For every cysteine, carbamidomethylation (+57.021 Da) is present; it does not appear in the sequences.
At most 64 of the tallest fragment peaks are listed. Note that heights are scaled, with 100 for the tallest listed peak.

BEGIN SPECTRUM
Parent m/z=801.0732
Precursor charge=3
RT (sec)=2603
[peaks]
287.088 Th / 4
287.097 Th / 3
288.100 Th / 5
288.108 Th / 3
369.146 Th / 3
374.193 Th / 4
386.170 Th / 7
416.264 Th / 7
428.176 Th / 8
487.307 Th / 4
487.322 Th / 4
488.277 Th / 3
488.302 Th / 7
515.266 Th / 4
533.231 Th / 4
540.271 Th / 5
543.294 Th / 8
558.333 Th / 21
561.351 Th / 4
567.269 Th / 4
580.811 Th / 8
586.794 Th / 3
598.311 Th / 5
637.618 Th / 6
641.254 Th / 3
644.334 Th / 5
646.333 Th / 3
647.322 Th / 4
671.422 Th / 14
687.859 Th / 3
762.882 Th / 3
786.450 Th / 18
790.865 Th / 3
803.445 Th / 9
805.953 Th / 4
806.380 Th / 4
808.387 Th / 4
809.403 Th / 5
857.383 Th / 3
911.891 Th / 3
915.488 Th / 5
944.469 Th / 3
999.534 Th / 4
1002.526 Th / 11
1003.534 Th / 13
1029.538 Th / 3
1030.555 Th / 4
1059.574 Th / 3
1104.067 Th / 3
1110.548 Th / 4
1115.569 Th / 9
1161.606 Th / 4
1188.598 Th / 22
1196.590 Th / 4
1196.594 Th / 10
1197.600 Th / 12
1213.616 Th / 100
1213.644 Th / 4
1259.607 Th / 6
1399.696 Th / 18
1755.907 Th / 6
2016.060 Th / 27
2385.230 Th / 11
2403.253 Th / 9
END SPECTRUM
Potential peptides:
1. GNDVFLKDIWPSNEDIAALQR: 0.99
Mods: none
Elemental formula: C107H165N29O34
Explained intensity: 65%
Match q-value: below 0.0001
Precursor neutral mass: 2400.198 Da
Order not shown by the fragments: G1-N2, K7-I9, P11-S12, L19-R21
Ions assigned:
y3+	416.264
y4+	487.307
y5+	558.333
y6+	671.422
y7+	786.450
y8+	915.488
y9+	1029.538
y9++	515.266
y11+	1213.616
y12+	1399.696
y15+	1755.907
y17+	2016.060
y19++	1115.569
b3+	287.097
b4+	386.170
b5+	533.231
b9+	1002.526
b10+	1188.598
b14++	808.387
y11-NH3+	1196.590
y11-H2O++	598.311
y17-H2O++	999.534
b4-NH3+	369.146
b15-NH3++	857.383
int. PSNE	428.176
int. KDIW	543.294
b9+ 13C	1003.534

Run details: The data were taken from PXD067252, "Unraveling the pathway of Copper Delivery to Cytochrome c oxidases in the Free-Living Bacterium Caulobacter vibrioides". Sample: Caulobacter vibrioides NA1000. The sample: strain: NA1000; material: whole cells. For digestion, trypsin was used. Spectrometer: timsTOF Pro.